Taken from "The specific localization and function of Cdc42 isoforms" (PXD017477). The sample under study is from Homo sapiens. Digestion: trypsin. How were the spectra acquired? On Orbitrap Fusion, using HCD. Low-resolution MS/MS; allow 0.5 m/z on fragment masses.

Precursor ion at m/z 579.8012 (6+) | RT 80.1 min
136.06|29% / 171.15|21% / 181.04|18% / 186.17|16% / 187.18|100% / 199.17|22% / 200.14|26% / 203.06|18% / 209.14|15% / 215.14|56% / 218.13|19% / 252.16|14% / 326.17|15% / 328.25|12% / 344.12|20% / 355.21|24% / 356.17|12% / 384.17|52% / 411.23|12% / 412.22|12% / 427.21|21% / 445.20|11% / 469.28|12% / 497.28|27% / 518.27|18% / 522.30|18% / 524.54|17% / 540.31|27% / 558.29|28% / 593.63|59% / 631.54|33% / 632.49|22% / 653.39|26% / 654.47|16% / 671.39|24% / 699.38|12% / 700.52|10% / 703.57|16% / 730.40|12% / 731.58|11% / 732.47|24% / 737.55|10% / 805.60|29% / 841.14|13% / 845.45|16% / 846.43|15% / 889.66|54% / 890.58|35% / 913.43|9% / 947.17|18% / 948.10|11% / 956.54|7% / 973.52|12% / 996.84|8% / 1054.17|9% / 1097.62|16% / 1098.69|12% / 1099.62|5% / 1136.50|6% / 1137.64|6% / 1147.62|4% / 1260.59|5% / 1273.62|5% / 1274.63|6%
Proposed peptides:
1. TLETLLLPTANISDVDPAHAQHYQDVLYHAK (0.99)
Molecular formula: C156H241N41O49
Calculated monoisotopic mass: 3472.7627 Da
Error: +0.2 ppm
Bond coverage: 20 of 30
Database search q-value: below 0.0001
Taxon: Homo sapiens
Precursor neutral mass: 3472.764 Da
Residues whose order the peaks leave open: T1-L2, L7-I12, H19-Q21, V26-L27, A30-K31
Assignments: immonium Y 136.06 | a2 187.18 | y2-H2O 200.14 | b2 215.14 | y2 218.13 | b3-H2O 326.17 | b3 344.12 | y3 355.21 | b4-H2O 427.21 | b4 445.20 | y4 518.27 | b5-H2O 540.31 | b5 558.29 | y15^3 593.63 | y5 or y16^3 631.54 | b6-H2O 653.39 | b6 671.39 | y6 730.40 | y13^2 805.60 | y14^2 841.14 | y7 845.45 | y15^2 889.66 | y16^2 947.17 | y8-NH3 956.54 | y8 973.52 | y17^2 996.84 | y18^2 1054.17 | y19^2 1097.62 | y9 1136.50 | y10 1273.62